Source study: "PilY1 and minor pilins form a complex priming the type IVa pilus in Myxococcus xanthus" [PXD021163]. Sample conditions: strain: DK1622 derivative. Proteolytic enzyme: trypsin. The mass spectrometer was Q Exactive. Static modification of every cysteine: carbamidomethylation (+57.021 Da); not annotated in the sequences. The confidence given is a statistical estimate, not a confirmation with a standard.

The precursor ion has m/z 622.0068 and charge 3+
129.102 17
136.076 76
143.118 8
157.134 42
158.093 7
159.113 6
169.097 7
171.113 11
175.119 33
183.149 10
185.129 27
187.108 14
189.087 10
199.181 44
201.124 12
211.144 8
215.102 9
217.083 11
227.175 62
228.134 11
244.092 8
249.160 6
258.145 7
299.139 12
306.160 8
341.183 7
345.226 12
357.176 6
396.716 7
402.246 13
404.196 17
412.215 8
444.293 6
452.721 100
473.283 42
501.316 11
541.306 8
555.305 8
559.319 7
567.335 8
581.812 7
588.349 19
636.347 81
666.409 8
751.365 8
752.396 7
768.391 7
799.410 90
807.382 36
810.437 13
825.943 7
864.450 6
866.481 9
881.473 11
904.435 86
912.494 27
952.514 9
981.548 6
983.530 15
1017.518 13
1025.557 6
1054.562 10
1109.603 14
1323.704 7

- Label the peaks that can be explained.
  - 175.119: y1 +R
- 402.246: y3 +NL
- 473.283: y4 +A
- 636.347: y5 +Y
- 799.410: y6 +Y
- 912.494: y7 +L
- 983.530: y8 +A
- 1054.562: y9 +A
- 1323.704: y12 +PTA
- 185.129: b2 +AI
- 810.437: b8
- 881.473: b9 +A
- 952.514: b10 +A
- 158.093: y1-NH3
- 864.450: b9-NH3
- 157.134: a2
- 199.181: int. II-CO
- 227.175: int. II
- 228.134: int. IN
- 244.092: int. NE
- 341.183: int. PTAA
- 357.176: int. INE
- 136.076: immonium Y

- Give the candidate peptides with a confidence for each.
  AIINEPTAAALYYANLR (confident)

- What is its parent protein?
  DnaK family protein (MXAN_5159, Q1D211), residues 170 to 186.

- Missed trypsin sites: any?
  None were missed.

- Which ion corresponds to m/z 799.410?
  It is y6 at m/z 799.410: the last 6 residues (YYANLR), charge 1+.